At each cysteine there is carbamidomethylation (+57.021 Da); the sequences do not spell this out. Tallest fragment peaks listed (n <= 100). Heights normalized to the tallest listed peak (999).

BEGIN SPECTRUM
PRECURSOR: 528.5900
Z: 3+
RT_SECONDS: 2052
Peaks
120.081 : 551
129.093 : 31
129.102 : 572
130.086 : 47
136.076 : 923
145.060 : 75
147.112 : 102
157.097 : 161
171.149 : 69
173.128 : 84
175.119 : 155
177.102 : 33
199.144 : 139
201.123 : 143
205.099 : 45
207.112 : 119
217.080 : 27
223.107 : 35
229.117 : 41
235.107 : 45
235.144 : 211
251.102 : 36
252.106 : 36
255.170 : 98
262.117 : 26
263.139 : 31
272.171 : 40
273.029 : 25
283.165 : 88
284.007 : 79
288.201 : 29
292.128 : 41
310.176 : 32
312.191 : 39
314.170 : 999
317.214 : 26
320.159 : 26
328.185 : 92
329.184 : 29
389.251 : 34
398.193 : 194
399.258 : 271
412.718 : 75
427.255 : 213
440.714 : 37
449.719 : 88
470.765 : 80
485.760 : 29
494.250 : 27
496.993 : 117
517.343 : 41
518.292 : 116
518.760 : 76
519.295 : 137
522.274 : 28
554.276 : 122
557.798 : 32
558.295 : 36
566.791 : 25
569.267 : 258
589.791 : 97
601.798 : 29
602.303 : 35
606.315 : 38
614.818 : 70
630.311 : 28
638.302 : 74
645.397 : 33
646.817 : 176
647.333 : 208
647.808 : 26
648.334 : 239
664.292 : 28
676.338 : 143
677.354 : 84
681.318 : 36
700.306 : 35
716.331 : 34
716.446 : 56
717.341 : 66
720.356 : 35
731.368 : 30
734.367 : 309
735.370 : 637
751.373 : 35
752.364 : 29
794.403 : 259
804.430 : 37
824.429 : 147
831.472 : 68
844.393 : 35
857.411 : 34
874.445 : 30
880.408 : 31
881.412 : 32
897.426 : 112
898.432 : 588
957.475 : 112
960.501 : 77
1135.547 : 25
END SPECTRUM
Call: SGFNAM(+15.99)EDAQTLRK (probable, 90%)
Chemical formula: C65H106N20O24S
Theoretical neutral mass: 1582.7410 Da
Precursor neutral mass: 1582.748 Da
Annotated peaks: 129.102: y(1)-H2O+, 120.081: imm. F, 646.817: y(11)++, 554.276: y(9)++, 147.112: y(1)+, 589.791: y(10)++, 960.501: y(8)+, 145.060: b(2)+, 638.302: y(11)-NH3++, 614.818: y(11)-CH4SO++, 831.472: y(7)+, 716.446: y(6)+, 130.086: y(1)-NH3+, 517.343: y(4)+, 292.128: b(3)+, 558.295: y(10)-CH4SO++ iso1, 720.356: y(12)++, 645.397: y(5)+, 557.798: y(10)-CH4SO++, 522.274: y(9)-CH4SO++

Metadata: Sample species: Homo sapiens. The data were collected using HCD fragmentation.